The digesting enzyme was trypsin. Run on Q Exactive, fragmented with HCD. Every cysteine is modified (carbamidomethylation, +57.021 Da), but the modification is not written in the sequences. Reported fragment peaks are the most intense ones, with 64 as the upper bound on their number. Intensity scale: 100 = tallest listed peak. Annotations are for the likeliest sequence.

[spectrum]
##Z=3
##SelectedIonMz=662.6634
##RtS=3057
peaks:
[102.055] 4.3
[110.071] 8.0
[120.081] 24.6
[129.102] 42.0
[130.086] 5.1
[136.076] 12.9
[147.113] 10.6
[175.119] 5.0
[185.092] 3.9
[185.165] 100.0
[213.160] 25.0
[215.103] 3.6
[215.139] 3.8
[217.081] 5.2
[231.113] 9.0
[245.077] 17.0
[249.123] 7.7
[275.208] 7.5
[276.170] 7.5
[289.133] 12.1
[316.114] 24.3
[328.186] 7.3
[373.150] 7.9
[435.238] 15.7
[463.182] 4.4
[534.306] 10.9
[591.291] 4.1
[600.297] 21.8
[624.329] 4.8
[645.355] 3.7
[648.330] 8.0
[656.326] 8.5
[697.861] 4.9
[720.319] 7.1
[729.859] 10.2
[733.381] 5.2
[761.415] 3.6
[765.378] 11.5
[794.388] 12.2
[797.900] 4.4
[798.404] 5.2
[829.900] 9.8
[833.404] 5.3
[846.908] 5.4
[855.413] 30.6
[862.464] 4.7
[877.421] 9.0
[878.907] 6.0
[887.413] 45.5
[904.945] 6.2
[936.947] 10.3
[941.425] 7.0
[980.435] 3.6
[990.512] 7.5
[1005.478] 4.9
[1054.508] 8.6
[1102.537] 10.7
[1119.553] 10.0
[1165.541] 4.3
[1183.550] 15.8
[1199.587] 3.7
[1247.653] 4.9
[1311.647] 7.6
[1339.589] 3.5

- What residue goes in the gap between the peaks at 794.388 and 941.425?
  For a gap of 147.037, the match is methionine (M) with oxidation, with residue mass 147.035.

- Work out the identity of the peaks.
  {"147.11": "y1+ +K", "275.21": "y2+ +K", "435.24": "y3+ +C", "534.31": "y4+ +V", "794.39": "y6+ +ME", "941.43": "y7+ +M(ox)", "1054.51": "y8+ +L", "1183.55": "y9+ +E", "1311.65": "y10+ +K", "656.33": "y10++", "729.86": "y11++ +F", "765.38": "y12++ +A", "829.90": "y13++ +E", "887.41": "y14++ +D", "936.95": "y15++ +V", "213.16": "b2+ +LV", "328.19": "b3+ +D", "129.10": "y1-H2O+", "130.09": "y1-NH3+", "877.42": "y7-CH4SO+", "990.51": "y8-CH4SO+", "1119.55": "y9-CH4SO+", "1165.54": "y9-H2O+", "1247.65": "y10-CH4SO+", "624.33": "y10-CH4SO++", "697.86": "y11-CH4SO++", "733.38": "y12-CH4SO++", "797.90": "y13-CH4SO++", "855.41": "y14-CH4SO++", "878.91": "y14-NH3++", "904.95": "y15-CH4SO++", "185.17": "a2+", "215.10": "internal-VD", "217.08": "internal-DE-CO", "245.08": "internal-DE", "276.17": "internal-FK", "289.13": "internal-CK", "316.11": "internal-DEA", "463.18": "internal-DEAF", "102.06": "Imm-E", "120.08": "Imm-F", "798.40": "y13-CH4SO++ 13C"}

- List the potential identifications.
  LVDEAFKELM(ox)MEVCKK
Match probability: 0.98

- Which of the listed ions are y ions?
  y1, y2, y3, y4, y6, y7, y8, y9, y10, y11, y12, y13, y14 and y15.

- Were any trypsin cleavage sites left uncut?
  2, C-terminal to K7 and K15.

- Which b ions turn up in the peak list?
  b2 and b3.